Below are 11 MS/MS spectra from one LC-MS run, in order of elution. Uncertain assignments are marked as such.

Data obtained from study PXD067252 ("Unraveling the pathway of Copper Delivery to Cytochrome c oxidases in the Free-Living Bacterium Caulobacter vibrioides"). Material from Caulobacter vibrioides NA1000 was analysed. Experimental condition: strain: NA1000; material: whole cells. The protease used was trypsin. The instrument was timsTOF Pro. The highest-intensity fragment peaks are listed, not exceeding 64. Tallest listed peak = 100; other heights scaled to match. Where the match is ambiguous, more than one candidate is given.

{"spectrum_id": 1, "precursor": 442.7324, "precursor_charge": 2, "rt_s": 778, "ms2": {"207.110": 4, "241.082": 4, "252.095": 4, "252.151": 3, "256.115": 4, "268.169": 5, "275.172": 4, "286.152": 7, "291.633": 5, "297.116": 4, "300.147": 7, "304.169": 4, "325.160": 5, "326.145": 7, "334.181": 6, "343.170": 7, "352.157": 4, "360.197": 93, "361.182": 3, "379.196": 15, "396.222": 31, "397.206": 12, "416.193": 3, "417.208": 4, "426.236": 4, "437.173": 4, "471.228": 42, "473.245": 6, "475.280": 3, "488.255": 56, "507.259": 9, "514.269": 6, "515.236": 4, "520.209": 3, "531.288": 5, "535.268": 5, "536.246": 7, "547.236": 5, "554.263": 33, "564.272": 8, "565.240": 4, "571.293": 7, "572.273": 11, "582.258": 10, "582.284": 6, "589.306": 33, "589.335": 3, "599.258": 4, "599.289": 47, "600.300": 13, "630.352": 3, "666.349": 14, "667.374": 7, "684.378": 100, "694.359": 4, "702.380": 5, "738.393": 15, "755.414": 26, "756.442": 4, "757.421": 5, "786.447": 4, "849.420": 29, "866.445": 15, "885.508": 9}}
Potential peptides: unassigned

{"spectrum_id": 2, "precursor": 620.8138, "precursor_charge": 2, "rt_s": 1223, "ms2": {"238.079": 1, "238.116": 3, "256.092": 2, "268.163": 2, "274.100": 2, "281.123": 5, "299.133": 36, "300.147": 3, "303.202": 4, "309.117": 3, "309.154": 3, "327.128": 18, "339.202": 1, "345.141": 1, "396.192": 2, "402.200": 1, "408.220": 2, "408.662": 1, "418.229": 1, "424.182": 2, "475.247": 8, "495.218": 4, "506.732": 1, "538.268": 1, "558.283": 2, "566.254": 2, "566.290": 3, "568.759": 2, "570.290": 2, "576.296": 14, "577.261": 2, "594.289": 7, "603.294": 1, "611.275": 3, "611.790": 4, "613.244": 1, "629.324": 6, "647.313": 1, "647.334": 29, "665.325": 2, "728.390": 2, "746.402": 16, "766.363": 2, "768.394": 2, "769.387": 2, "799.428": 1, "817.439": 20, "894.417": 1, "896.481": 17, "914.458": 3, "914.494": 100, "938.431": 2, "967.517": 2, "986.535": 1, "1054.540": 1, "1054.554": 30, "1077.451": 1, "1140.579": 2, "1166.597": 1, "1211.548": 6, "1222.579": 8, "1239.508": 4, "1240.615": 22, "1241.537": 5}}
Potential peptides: {"GES[-18.0106]APAVATGDGVK": "likely, 80%"}
Fragment annotation: 238.079 b3-18 | 238.116 internal-S[-18.0106]AP | 256.092 b3 | 268.163 internal-PAV | 274.100 internal-TGD | 299.133 a4 | 303.202 y3 | 309.117 b4-18 | 309.154 internal-S[-18.0106]APA | 327.128 b4 | 339.202 internal-APAV | 345.141 internal-ATGD | 418.229 y4 | 424.182 b5 | 475.247 y5 | 495.218 b6 | 558.283 y6-18 | 566.290 a7 | 576.296 y6 | 594.289 b7 | 629.324 y7-18 | 647.313 b8-18 | 647.334 y7 | 665.325 b8 | 728.390 y8-18 | 746.402 y8 | 766.363 b9 | 799.428 y9-18 | 817.439 y9 | 896.481 y10-18 | 914.494 y10 | 938.431 b11 | 967.517 y11-18 | 1054.554 y12 | 1240.615 precursor

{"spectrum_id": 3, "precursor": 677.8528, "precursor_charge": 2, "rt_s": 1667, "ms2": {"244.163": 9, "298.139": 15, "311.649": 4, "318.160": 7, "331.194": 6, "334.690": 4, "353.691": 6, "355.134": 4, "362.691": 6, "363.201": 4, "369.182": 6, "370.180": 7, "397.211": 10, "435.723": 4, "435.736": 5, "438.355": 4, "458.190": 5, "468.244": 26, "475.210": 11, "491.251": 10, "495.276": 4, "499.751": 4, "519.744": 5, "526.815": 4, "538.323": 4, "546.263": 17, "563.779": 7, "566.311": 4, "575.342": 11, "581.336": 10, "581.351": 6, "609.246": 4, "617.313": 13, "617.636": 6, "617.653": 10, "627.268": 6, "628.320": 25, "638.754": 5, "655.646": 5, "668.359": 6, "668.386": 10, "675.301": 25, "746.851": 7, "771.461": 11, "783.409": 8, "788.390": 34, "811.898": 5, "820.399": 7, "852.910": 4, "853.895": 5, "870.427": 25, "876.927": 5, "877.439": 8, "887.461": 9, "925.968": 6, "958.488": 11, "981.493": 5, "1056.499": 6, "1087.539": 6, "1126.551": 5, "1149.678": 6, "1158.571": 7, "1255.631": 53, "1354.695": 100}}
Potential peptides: {"VPAEAVLEAN[+0.9840]GQR": "likely, 75%", "VPAEAVLEANGQ[+0.9840]R": "unlikely, 15%"}
The site of the modification is ambiguous.
Fragment annotation, assuming the first: 298.139 internal-PAE | 397.211 b4 | 435.723 y8-17^2 | 468.244 b5 | 546.263 y5 | 628.320 y12^2 | 675.301 y6 | 788.390 y7 | 870.427 y8-17 | 887.461 y8 | 958.488 y9 | 1087.539 y10 | 1158.571 y11 | 1255.631 y12 | 1354.695 precursor

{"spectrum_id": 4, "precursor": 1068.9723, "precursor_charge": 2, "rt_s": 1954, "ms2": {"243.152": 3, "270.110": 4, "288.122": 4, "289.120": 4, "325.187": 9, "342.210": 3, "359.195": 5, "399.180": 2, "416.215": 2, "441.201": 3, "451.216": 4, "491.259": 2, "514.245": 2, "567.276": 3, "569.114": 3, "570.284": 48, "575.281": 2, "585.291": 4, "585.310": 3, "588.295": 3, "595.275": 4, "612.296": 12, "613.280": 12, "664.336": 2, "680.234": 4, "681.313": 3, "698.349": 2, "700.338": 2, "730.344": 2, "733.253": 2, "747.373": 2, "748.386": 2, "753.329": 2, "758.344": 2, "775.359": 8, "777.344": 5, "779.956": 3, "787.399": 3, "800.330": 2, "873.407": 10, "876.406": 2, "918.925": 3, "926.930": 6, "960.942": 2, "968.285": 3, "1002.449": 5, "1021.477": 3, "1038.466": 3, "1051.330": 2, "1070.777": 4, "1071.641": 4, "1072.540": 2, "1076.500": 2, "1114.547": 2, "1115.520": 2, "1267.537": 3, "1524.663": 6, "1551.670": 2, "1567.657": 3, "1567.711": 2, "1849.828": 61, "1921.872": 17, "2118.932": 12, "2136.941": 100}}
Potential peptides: {"DTAPQVYSC[+57.0215]LESSQ[+0.9840]PGPDGK": "possible, 45%", "DTAPQ[+0.9840]VYSC[+57.0215]LESSQPGPDGK": "unlikely, 5%"}
The site of the modification is ambiguous.
Fragment annotation, assuming the first: 270.110 b3-18 | 288.122 b3 | 325.187 internal-PQV | 399.180 y4-17 | 416.215 y4 | 570.284 y6 | 575.281 internal-PQVYS | 595.275 b6-17 | 612.296 b6 | 681.313 y7-18 | 747.373 a7 | 758.344 b7-17 | 775.359 b7 | 873.407 y9 | 960.942 y18^2 | 1002.449 y10 | 1115.520 y11 | 1567.657 b14 | 1849.828 y17 | 2136.941 precursor

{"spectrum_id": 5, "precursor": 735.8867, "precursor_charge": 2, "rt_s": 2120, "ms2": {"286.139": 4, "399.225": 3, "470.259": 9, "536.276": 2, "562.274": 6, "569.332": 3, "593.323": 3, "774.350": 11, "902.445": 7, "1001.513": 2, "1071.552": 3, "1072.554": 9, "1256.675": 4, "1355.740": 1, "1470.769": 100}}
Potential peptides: {"DVALAVKPDWSNR": "confident, 99%"}
Modifications: none
Fragment annotation: 286.139 b3 | 399.225 b4 | 470.259 b5 | 562.274 y4 | 569.332 b6 | 593.323 y10^2 | 774.350 y6 | 902.445 y7 | 1001.513 y8 | 1072.554 y9 | 1256.675 y11 | 1355.740 y12 | 1470.769 precursor

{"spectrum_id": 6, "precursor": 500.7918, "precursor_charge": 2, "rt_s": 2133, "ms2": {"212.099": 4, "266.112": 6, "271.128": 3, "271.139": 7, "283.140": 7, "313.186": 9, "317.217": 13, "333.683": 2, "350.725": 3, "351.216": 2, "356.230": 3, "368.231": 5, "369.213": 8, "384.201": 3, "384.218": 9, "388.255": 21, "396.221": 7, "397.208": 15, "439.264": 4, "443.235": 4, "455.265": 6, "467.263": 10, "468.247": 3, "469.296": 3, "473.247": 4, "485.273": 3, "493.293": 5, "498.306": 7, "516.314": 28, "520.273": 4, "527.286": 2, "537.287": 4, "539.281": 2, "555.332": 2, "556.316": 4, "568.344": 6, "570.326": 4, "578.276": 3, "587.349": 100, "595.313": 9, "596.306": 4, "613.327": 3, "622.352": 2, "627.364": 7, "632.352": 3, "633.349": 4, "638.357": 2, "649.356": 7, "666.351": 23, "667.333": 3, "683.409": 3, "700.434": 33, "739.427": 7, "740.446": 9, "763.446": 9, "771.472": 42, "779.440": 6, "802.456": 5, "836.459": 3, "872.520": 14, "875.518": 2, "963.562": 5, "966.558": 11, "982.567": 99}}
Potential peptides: {"QTALAQALGK": "confident, 99%"}
Modifications: none
Fragment annotation: 212.099 b2-18 | 271.139 internal-AQA | 283.140 b3-18 | 313.186 internal-LAQ | 317.217 y3 | 350.725 y7^2 | 388.255 y4 | 396.221 b4-18 | 397.208 b4-17 | 467.263 b5-18 | 468.247 b5-17 | 485.273 b5 | 516.314 y5 | 570.326 y6-17 | 587.349 y6 | 595.313 b6-18 | 596.306 b6-17 | 613.327 b6 | 666.351 b7-18 | 667.333 b7-17 | 683.409 y7-17 | 700.434 y7 | 771.472 y8 | 779.440 b8-18 | 836.459 b9-18 | 872.520 y9

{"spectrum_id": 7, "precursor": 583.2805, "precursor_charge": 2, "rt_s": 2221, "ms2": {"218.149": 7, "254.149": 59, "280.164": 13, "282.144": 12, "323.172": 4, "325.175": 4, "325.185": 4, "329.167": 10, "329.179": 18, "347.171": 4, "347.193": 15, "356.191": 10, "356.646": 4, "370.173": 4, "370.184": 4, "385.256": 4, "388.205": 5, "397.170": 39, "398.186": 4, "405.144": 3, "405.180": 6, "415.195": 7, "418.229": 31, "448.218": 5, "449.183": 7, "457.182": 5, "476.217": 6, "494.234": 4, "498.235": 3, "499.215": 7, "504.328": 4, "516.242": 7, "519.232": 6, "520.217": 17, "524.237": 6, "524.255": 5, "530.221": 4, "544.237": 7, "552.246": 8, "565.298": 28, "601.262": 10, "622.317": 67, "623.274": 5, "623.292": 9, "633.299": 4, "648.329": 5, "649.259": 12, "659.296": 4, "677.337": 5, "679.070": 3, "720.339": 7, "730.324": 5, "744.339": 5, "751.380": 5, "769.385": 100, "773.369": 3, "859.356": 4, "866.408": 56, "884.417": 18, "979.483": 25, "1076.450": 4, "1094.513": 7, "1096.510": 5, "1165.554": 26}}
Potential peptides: {"ADID[-18.0106]FGFAEAK": "possible, 55%", "AD[-18.0106]IDFGFAEAK": "unlikely, 25%"}
The site of the modification is ambiguous.
Fragment annotation, assuming the first: 218.149 y2 | 282.144 b3-18 | 329.179 y3-18 | 347.193 y3 | 397.170 b4 | 415.195 internal-ID[-18.0106]FG | 418.229 y4 | 449.183 internal-D[-18.0106]FGF | 516.242 a5 | 544.237 b5 | 565.298 y5 | 601.262 b6 | 622.317 y6 | 730.324 b7-18 | 751.380 y7-18 | 769.385 y7 | 866.408 y8 | 979.483 y9 | 1094.513 y10 | 1165.554 precursor

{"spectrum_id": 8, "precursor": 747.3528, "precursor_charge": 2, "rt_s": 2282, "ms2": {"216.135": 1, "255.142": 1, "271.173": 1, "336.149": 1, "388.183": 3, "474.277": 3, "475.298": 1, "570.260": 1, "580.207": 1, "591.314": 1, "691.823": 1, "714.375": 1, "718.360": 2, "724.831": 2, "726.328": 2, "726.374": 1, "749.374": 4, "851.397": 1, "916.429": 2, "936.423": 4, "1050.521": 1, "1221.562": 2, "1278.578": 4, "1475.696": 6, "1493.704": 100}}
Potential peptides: {"SKGN[+0.9840]GLSMEDWLR": "probable, 90%"}
Modifications: deamidation on N4
Fragment annotation: 216.135 b2 | 255.142 b3-18 | 271.173 y2-17 | 388.183 b4 | 474.277 y3 | 718.360 y5 | 936.423 y7 | 1221.562 y10 | 1278.578 y11 | 1493.704 precursor

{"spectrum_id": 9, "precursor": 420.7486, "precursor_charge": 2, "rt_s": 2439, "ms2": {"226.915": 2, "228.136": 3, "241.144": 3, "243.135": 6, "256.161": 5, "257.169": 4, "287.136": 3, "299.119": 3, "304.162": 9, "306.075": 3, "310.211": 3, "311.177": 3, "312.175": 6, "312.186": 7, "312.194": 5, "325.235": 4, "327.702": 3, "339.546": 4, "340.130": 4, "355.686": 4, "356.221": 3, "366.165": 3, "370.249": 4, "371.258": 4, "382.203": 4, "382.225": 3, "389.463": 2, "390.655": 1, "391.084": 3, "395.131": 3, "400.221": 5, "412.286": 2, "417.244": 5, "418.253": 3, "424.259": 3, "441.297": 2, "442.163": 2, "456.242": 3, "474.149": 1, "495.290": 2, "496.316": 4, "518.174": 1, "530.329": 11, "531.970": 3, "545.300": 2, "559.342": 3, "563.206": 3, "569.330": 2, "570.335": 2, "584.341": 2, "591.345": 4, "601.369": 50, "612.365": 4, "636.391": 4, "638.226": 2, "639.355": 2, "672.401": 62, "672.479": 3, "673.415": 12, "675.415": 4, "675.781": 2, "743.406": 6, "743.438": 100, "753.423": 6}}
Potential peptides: {"PAAALLER": "confident, 99%"}
Modifications: none
Fragment annotation: 243.135 internal-LE | 287.136 y2-17 | 304.162 y2 | 311.177 b4 | 327.702 y6-18^2 | 356.221 internal-LLE | 400.221 y3-17 | 417.244 y3 | 424.259 b5 | 530.329 y4 | 584.341 y5-17 | 601.369 y5 | 672.401 y6 | 743.438 y7

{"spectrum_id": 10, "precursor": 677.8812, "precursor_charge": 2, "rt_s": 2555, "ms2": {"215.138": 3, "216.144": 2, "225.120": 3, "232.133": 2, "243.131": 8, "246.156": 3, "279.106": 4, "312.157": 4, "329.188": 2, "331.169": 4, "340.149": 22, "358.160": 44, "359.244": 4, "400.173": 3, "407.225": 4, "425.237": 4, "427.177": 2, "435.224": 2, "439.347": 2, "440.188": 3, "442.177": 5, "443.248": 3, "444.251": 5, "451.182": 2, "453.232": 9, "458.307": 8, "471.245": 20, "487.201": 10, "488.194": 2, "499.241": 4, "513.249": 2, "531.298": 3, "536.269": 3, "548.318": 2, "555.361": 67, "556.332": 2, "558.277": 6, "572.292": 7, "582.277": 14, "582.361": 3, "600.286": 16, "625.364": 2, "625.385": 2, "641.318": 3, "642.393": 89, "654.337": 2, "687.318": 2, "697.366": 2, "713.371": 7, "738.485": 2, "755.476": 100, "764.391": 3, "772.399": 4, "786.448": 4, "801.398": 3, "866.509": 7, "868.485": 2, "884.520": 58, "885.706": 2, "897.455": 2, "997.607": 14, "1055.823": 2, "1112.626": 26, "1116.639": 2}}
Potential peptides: {"ELDLELSPVLAR": "confident, 99%"}
Modifications: none
Fragment annotation: 215.138 a2 | 225.120 b2-18 | 243.131 b2 | 246.156 y2 | 340.149 b3-18 | 358.160 b3 | 443.248 a4 | 453.232 b4-18 | 458.307 y4 | 471.245 b4 | 555.361 y5 | 572.292 a5 | 582.277 b5-18 | 600.286 b5 | 625.364 y6-17 | 642.393 y6 | 713.371 b6 | 755.476 y7 | 866.509 y8-18 | 884.520 y8 | 897.455 b8 | 997.607 y9 | 1112.626 y10

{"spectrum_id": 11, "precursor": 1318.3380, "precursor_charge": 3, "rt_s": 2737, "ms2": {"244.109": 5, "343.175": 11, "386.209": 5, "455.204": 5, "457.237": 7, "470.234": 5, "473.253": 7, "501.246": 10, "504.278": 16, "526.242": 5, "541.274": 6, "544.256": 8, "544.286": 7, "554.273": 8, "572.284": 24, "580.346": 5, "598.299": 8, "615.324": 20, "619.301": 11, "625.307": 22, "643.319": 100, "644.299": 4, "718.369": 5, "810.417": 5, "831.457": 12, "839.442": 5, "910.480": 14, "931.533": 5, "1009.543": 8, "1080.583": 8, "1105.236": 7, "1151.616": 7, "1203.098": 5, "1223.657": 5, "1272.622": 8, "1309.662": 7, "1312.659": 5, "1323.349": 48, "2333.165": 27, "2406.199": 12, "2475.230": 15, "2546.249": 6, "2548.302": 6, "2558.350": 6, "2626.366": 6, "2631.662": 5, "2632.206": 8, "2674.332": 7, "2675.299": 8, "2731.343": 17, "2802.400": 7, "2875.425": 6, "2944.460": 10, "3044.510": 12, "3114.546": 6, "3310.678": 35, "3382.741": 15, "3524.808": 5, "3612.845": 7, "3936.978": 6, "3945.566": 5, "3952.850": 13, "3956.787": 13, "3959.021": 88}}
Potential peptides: {"WGVSAAAPVAVAAAGGAAAAPAEAAEEQTEFTVVLVDGGDKK": "probable, 90%"}
Modifications: none
Fragment annotation: 244.109 b2 | 343.175 b3 | 473.253 a5 | 501.246 b5 | 504.278 y5 | 544.286 a6 | 554.273 b6-18 | 572.284 b6 | 615.324 a7 | 619.301 y6 | 625.307 b7-18 | 643.319 b7 | 718.369 y7 | 831.457 y8 | 839.442 b9 | 910.480 b10 | 1009.543 b11 | 1080.583 b12 | 1151.616 b13 | 1312.659 precursor-17^3 | 2333.165 y22 | 2475.230 y24 | 2546.249 y25 | 2674.332 y27 | 2731.343 y28 | 2802.400 y29 | 2944.460 y31 | 3114.546 y33 | 3310.678 y35